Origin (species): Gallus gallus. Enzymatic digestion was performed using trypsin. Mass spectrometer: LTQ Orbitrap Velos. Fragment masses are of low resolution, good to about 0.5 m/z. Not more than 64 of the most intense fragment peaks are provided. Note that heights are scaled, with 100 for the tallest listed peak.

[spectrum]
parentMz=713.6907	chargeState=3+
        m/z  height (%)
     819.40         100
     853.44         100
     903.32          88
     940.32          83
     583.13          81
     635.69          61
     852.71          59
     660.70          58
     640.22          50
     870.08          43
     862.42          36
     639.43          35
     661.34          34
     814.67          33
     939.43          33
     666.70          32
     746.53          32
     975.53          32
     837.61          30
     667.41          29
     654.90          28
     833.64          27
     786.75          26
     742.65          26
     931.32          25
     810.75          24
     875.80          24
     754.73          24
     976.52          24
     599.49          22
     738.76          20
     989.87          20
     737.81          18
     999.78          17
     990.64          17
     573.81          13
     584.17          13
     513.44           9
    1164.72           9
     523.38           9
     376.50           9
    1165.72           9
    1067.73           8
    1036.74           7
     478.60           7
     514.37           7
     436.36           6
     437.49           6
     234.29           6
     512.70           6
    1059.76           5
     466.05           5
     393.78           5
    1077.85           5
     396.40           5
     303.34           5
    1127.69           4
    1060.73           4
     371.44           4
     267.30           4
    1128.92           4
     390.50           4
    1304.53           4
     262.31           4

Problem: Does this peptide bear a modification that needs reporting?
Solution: Yes. The peptide carries the following: carbamidomethylation on C4.

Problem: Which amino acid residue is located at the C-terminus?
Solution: K (lysine).

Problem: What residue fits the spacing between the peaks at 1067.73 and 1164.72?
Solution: That is a gap of 96.99, so it matches proline (P) (residue mass 97.05).

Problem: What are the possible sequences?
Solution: AAPC[Carbamidomethyl]IYWLPLTDSQFTQK
Match probability: 0.99
Other candidates: -

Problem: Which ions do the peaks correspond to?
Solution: y7 853.44, y10^2 583.13, b7 862.42, y11^2 639.43, b8 975.53, b8 iso1 976.52, y10-H2O^2 573.81, b5 513.44, y10 1164.72, y4 523.38, y9 1067.73, y4^2 262.31

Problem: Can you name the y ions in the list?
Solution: y4, y7, y9, y10 and y11.

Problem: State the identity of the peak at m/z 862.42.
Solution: m/z 862.42 is assigned as b7, that is, the first 7 residues (AAPCIYW), charge 1+.

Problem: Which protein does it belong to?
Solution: Apoptotic chromatin condensation inducer 1 (ACIN1, A0A8V0XM45), residues 883 to 900.